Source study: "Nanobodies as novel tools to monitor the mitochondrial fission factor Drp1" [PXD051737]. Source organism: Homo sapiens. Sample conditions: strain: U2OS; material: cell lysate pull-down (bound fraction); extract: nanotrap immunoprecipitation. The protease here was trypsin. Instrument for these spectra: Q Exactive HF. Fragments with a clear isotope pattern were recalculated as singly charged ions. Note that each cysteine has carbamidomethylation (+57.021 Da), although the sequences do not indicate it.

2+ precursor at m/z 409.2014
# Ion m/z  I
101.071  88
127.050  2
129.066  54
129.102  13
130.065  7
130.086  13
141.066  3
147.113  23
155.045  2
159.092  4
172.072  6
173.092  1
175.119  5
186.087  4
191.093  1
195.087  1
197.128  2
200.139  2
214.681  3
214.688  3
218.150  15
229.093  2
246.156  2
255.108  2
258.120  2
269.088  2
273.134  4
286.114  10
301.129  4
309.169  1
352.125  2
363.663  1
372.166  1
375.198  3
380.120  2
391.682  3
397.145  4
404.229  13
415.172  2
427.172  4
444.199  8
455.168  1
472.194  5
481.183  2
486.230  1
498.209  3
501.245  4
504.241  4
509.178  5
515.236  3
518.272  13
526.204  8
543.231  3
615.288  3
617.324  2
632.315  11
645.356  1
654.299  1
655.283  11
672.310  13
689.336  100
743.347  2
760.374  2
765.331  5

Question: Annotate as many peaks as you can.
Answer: y1 +K = 147.113, y2 +A = 218.150, y3 +W = 404.229, y4 +N = 518.272, y5 +N = 632.315, y6 +G = 689.336, y7 +A = 760.374, b2 +GA = 129.066, b3 +G = 186.087, y1-H2O = 129.102, y1-NH3 = 130.086, y2-H2O = 200.139, y4-NH3 = 501.245, y5-NH3 = 615.288, y6-NH3 = 672.310, y7-NH3 = 743.347, b5-NH3 = 397.145, a2 = 101.071, int GN = 172.072, int NN = 229.093, int NW-CO = 273.134, int GNN = 286.114, int NW = 301.129, int NWA = 372.166, int NNW = 415.172, int GNNW = 472.194, Imm-W = 159.092

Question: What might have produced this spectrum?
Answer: GAGNNWAK
Confidence: 99%
Other possibilities: -